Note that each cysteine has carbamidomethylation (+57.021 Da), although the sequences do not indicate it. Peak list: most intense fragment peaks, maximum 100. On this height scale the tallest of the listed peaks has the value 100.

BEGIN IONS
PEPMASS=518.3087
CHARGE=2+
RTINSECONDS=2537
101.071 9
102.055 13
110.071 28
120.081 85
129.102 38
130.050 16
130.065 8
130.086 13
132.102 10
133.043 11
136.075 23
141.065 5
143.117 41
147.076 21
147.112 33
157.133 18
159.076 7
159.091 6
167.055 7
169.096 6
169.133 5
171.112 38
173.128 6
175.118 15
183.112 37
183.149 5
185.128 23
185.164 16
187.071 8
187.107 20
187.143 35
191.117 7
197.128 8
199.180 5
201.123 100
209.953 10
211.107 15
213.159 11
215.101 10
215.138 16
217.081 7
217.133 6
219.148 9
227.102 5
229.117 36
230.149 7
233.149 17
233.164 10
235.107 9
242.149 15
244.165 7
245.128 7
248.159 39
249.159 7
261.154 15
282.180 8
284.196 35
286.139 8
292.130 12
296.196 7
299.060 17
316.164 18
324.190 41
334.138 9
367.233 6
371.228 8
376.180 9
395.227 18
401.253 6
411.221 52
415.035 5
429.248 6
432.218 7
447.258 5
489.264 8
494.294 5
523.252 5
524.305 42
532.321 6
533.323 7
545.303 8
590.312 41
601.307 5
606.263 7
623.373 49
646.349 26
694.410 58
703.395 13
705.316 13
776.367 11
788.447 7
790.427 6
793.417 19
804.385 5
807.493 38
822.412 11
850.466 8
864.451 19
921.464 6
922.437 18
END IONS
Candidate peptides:
#1 EVLAVIYTK (secure)
PTMs: none; Elemental formula: C49H82N10O14; Backbone bonds with an ion: 7 of 8; Protein: Spectrin beta chain (LOC116290061, A0A6P8HCV3); Measured neutral mass: 1034.603 Da; Order not shown by the fragments: E1-V2
Annotation: y1 = 147.112, y2 = 248.159, y3 = 411.221, y4 = 524.305, y5 = 623.373, y6 = 694.410, y7 = 807.493, b2 = 229.117, b7 = 788.447, y1-18 = 129.102, y1-17 = 130.086, y2-18 = 230.149, b2-18 = 211.107, b3-18 = 324.190, b4-18 = 395.227, b5-18 = 494.294, a1 = 102.055, a2 = 201.123, int VLA = 284.196, int AVIY = 447.258, immonium Y = 136.075

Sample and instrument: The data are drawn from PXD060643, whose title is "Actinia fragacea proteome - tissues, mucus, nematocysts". Origin (species): Actinia fragacea. Conditions of this sample: extract: SDT buffer protein extract, trypsin digest. Proteins were subjected to digestion with trypsin. The spectra were recorded on Q Exactive HF.